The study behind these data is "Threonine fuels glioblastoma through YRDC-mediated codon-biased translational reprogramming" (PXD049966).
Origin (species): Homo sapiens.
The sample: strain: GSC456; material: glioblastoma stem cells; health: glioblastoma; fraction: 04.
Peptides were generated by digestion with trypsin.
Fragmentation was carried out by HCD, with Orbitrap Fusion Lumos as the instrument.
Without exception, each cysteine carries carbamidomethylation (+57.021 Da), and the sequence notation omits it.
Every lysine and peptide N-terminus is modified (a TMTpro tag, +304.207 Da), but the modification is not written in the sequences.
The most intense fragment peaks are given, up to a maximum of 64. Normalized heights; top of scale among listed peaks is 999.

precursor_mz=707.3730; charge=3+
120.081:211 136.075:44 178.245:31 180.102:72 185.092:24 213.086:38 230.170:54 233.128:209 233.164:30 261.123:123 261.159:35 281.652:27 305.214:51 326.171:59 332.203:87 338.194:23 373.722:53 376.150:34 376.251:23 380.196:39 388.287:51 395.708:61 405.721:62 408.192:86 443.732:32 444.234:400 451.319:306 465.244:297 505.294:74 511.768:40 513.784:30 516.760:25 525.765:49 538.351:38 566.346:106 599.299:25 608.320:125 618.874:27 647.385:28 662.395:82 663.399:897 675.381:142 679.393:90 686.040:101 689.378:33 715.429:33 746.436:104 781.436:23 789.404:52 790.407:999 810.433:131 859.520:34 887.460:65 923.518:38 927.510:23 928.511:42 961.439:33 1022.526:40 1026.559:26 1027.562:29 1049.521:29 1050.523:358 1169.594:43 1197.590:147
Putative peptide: CPLDPYFIM(ox)PDK
Probability correct: 99%
Chemical formula: C85[13C]14H152N16[15N]4O26S2
Precursor mass error: -0.4 ppm
Bonds covered: 10 of 11
Protein: DNA replication licensing factor MCM5 (MCM5, P33992)
Residues: 207-218
Neutral mass: 2119.097 Da
Order taken from the database: P2-L3
Fragment annotation:
120.081 211 F immonium
136.075 44 Y immonium
178.245 31 none
180.102 72 none
185.092 24 internal DP-CO
213.086 38 internal DP
230.170 54 none
233.128 209 internal PY-CO
233.164 30 internal FI-CO
261.123 123 internal PY
261.159 35 internal FI
281.652 27 none
305.214 51 cleaved tag
326.171 59 internal PLD
332.203 87 y3²⁺
338.194 23 none
373.722 53 y4-CH4SO²⁺
376.150 34 internal DPY
376.251 23 none
380.196 39 none
388.287 51 none
395.708 61 none
405.721 62 y4²⁺
408.192 86 internal PYF
443.732 32 none
444.234 400 none
451.319 306 y1
465.244 297 b1
505.294 74 none
511.768 40 none
513.784 30 none
516.760 25 none
525.765 49 none
538.351 38 none
566.346 106 y2
599.299 25 none
608.320 125 y7-H2O²⁺
618.874 27 none
647.385 28 a3
662.395 82 none
663.399 897 y3
675.381 142 b3
679.393 90 none
686.040 101 prec-CH4SO³⁺
689.378 33 none
715.429 33 none
746.436 104 y4-CH4SO
781.436 23 none
789.404 52 none
790.407 999 b4
810.433 131 y4
859.520 34 y5-CH4SO
887.460 65 b5
923.518 38 y5
927.510 23 none
928.511 42 none
961.439 33 none
1022.526 40 a6
1026.559 26 none
1027.562 29 none
1049.521 29 none
1050.523 358 b6
1169.594 43 a7
1197.590 147 b7